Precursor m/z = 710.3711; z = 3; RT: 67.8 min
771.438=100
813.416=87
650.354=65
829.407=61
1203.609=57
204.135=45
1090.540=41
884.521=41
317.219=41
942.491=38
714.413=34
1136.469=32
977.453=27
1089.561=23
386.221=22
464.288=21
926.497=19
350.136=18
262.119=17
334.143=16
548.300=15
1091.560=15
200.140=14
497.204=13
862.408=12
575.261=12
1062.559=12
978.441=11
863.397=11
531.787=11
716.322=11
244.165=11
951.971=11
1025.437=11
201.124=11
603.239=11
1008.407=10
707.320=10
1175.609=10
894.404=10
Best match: none found
Observed mass: 2128.091 Da

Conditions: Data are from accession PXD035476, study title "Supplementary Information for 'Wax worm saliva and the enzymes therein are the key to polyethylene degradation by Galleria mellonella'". Source organism: Galleria mellonella. Recorded for this sample: material: saliva; time: larva; medium: beeswax. Protease used: trypsin. MS/MS acquired on Q Exactive HF.